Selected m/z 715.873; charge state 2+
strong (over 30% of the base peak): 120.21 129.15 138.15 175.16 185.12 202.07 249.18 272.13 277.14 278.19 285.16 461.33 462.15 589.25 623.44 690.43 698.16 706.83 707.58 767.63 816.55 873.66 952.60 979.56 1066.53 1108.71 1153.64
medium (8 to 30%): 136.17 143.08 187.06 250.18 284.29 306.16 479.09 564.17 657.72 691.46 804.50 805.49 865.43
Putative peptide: QGHEYQLLSSLR (99%)
Chemical formula: C62H99N19O20 | Intensity explained: 25% | Bonds covered: 5 of 11 | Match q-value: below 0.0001 | Precursor neutral mass: 1429.731 Da
Annotation:
imm(Y) 136.17
y1 175.16
b3-NH3 306.16
y10(2+) 623.44
p-H2O(2+) 706.83
y7 816.55
y8 979.56
y9 1108.71

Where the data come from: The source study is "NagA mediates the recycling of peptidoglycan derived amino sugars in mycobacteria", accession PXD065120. The sample under study is from Mycolicibacterium smegmatis. Whole-cell proteomics of Mycobacterium smegmatis wild type and a nagA deletion mutant grown in 7H9 medium to mid-exponential phase. The study asks how loss of the GlcNAc-6-P deacetylase NagA changes cell wall related protein abundance. The peptides come from proteins digested with trypsin. Instrument used: Orbitrap Fusion. Fragment masses are of low resolution, good to about 0.5 m/z.